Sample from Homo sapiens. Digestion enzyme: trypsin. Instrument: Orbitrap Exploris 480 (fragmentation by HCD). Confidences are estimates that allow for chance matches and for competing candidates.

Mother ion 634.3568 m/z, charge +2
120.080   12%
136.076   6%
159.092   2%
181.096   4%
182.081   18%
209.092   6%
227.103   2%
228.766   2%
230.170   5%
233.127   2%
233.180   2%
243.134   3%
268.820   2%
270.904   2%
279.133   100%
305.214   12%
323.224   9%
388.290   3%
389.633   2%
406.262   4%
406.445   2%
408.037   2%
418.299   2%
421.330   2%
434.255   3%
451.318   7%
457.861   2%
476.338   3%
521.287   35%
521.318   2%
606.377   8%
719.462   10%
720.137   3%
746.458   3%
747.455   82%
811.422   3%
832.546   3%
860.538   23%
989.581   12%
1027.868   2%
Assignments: 182.081 y1; 279.133 y2; 406.262 b1; 521.287 b2; 747.455 b4; 860.538 b5; 989.581 b6; 606.377 a3; 719.462 a4; 832.546 a5; 209.092 EP-H2O internal; 227.103 EP internal; 243.134 LE internal; 136.076 Y immonium; 305.214 intact tag
Putative peptide: [TMTpro]-TDLLLEPY 0.99
PTMs: a TMTpro tag on the N-terminus
Molecular formula: C53[13C]7H95N9[15N]2O18
Precursor mass error: -3.3 ppm
Matched intensity: 79%
Backbone bonds with an ion: 6 of 7
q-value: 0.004
From protein: Myosin-9 (MYH9, P35579)
Position in protein: 290-297
Specificity: one end was not made by the enzyme